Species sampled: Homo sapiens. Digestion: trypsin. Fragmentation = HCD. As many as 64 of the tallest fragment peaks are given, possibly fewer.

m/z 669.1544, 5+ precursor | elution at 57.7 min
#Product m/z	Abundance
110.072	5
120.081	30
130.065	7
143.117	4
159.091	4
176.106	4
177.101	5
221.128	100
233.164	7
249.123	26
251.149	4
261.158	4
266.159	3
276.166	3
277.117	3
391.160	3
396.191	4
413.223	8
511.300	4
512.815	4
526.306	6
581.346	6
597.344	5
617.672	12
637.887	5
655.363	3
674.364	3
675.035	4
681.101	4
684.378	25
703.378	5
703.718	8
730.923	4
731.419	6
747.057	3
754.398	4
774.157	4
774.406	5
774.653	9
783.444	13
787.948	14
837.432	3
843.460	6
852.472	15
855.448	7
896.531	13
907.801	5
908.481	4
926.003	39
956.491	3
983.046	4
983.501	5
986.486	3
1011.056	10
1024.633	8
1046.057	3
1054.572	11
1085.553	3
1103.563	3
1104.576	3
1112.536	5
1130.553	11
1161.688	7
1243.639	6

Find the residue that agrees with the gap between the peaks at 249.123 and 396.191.
Gap: 147.068 | Match: phenylalanine (F) | Residue mass: 147.068

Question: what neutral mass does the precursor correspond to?
3340.736 Da, i.e. (m/z − 1.00728) × 5.

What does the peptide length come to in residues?
Length: 28 residues.

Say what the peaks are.
110.072 (H immonium), 120.081 (F immonium), 159.091 (W immonium), 176.106 (y_4+++), 221.128 (a_2+), 233.164 (FI-CO internal), 249.123 (b_2+), 251.149 (IH internal), 261.158 (FI internal), 266.159 (HK internal), 276.166 (y_2+), 277.117 (FE internal), 391.160 (FEN internal), 396.191 (b_3+), 413.223 (y_3+), 511.300 (FIIH internal), 512.815 (y_9++), 526.306 (y_4+), 581.346 (y_10++), 597.344 (y_5+), 617.672 (y_15+++), 637.887 (y_11++), 655.363 (y_16+++), 674.364 (y_17+++), 684.378 (y_6+), 703.378 (y_18+++), 703.718 (y_18+++ isotope), 730.923 (y_12++), 731.419 (y_12++ isotope), 747.057 (y_19+++), 783.444 (y_7+), 787.948 (y_13++), 843.460 (y_14-H2O++), 852.472 (y_14++), 896.531 (y_8+), 926.003 (y_15++), 1011.056 (y_17++), 1024.633 (y_9+), 1046.057 (y_18-NH3++), 1054.572 (y_18++), 1085.553 (b_9-H2O+), 1103.563 (b_9+), 1104.576 (b_9+ isotope), 1161.688 (y_10+)

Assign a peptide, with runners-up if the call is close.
{"TFFIIHGWTMSGIFENWLHKLVSALHTR": "very strong"}